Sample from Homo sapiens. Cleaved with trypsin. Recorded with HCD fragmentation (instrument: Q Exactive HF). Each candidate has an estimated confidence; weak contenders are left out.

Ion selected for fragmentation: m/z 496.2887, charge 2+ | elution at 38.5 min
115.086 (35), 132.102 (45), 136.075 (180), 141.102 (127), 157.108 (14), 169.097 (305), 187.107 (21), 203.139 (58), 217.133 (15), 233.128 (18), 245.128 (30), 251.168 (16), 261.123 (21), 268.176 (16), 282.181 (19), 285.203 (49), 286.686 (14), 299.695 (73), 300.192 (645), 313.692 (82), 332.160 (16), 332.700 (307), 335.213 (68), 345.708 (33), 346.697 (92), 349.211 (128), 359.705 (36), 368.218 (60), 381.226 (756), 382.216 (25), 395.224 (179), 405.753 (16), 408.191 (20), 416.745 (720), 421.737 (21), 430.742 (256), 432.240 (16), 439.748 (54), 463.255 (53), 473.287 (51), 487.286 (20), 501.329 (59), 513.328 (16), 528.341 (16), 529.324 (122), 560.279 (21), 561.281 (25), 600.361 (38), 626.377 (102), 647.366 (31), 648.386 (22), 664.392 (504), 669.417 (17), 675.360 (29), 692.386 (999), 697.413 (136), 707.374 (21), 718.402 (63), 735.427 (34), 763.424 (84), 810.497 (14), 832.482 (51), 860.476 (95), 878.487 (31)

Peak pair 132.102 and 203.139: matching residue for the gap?
That is a gap of 71.037, so it matches alanine (A) (residue mass 71.037).

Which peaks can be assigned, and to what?
132.102  y_1
136.075  immonium Y
203.139  y_2
268.176  b_2-NH3
282.181  y_3-H2O
285.203  b_2
300.192  y_3
332.160  internal YPA
346.697  b_5(2+)
395.224  b_6(2+)
408.191  internal PFY
421.737  b_7-H2O(2+)
430.742  b_7(2+)
463.255  y_4
487.286  precursor-H2O(2+)
501.329  a_4
529.324  b_4
664.392  a_5
675.360  b_5-NH3
692.386  b_5
707.374  y_6
832.482  a_7
860.476  b_7

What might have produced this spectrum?
- RKPFYPAL: secure, 98%